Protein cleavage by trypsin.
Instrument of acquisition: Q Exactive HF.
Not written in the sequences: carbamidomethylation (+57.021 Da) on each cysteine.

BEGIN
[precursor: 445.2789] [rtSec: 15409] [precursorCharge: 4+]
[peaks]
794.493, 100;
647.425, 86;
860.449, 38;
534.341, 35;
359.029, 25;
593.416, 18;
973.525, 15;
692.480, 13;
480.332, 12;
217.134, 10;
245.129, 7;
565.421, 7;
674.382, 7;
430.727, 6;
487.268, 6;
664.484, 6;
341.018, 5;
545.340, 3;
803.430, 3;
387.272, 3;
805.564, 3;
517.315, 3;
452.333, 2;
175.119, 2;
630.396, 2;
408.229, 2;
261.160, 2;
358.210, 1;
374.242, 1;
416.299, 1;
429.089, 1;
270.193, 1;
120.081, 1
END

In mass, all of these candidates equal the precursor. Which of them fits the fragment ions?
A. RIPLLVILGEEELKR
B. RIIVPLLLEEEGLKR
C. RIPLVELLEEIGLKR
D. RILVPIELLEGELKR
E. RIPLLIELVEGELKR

Best fit: A
Count of matched b and y ions: 14 for A, 9 for B, 4 for C, 5 for D and 7 for E.

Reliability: near certain, 99%
Fragment ions:
m/z 175.119: y1
m/z 270.193: b2
m/z 416.299: y3
m/z 430.727: y7++
m/z 452.333: a4
m/z 480.332: b4
m/z 487.268: y8++
m/z 545.340: y4
m/z 565.421: a5
m/z 593.416: b5
m/z 664.484: a6
m/z 674.382: y5
m/z 692.480: b6
m/z 803.430: y6
m/z 805.564: b7
m/z 860.449: y7
m/z 973.525: y8